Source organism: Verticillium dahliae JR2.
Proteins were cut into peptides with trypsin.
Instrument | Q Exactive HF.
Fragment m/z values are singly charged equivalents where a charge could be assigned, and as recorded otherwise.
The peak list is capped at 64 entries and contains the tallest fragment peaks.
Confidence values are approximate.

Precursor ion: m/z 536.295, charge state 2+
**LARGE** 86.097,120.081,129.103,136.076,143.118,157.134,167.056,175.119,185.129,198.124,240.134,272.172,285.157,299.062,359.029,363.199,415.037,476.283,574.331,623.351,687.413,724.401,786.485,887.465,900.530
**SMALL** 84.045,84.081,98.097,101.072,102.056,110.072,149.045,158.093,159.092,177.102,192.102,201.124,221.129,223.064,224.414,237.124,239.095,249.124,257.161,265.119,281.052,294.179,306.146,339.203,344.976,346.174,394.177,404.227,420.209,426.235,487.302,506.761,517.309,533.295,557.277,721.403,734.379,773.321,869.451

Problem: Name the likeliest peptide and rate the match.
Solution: ALYTFISTR (confidence 0.99)

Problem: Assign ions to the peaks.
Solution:
86.097,L/I immonium
120.081,F immonium
136.076,Y immonium
157.134,a2
158.093,y1-NH3
175.119,y1
185.129,b2
201.124,int(IS)
221.129,int(TF-CO)
237.124,int(YT-CO)
249.124,int(TF)
265.119,int(YT)
346.174,y3-NH3
363.199,y3
476.283,y4
623.351,y5
724.401,y6
869.451,y7-H2O
887.465,y7

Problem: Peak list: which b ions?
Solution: b2.

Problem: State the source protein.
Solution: TATA-binding protein interacting (TIP20) domain-containing protein (VDGE_05065, A0A444RTI5), residues 409 to 417 (not unique: other genes encoding it, 1).